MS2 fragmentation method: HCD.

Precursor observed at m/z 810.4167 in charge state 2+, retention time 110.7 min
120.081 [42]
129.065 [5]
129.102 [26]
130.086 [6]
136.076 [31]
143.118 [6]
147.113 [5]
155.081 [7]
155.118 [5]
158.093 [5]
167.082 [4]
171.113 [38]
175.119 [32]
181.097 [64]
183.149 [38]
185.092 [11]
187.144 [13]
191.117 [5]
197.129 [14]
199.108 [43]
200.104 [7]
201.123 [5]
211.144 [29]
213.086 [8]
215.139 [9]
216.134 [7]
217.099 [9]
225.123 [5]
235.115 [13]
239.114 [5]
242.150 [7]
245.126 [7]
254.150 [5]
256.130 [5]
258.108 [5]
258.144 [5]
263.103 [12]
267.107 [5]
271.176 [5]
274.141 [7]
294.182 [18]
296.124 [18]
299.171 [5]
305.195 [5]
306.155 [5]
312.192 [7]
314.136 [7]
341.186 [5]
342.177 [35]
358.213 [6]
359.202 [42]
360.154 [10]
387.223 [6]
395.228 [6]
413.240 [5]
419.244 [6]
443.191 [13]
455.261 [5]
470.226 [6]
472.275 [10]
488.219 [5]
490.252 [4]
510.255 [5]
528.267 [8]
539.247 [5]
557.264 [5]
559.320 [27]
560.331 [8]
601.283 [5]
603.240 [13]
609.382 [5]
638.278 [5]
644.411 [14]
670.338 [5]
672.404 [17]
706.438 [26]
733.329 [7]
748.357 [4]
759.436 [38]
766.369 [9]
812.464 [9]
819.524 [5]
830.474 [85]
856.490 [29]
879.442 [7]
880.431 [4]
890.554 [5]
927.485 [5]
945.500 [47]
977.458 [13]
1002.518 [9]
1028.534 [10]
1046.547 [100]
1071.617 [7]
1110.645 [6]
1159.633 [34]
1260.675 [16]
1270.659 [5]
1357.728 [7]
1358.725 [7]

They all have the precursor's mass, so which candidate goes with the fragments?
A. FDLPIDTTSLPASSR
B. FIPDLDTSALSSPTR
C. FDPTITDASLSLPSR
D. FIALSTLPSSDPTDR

It is C, FDPTITDASLSLPSR. Matched b and y fragment ions: 4 for A, 2 for B, 13 for C and 1 for D.

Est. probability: 99%
Labelled peaks: F immonium at 120.081, y1-NH3 at 158.093, internal PS-H2O at 167.082, internal PT-CO at 171.113, y1 at 175.119, internal PT-H2O at 181.097, internal LP-CO at 183.149, internal PS at 185.092, internal TI-CO at 187.144, internal TI-H2O at 197.129, internal PT at 199.108, internal SL at 201.123, internal LP at 211.144, internal DP at 213.086, internal TI at 215.139, y2-NH3 at 245.126, b2 at 263.103, internal PTI-H2O at 294.182, internal DPT-H2O at 296.124, internal PTI at 312.192, internal DPT at 314.136, y3-NH3 at 342.177, y3 at 359.202, b3 at 360.154, internal PTIT at 413.240, b4-H2O at 443.191, y4-NH3 at 455.261, internal PTITD at 528.267, y5 at 559.320, y6 at 672.404, y7 at 759.436, y8-H2O at 812.464, y8 at 830.474, y9-H2O at 927.485, y9 at 945.500, y10-H2O at 1028.534, y10 at 1046.547, y11 at 1159.633, y12 at 1260.675, y13 at 1357.728, y13 M+1 at 1358.725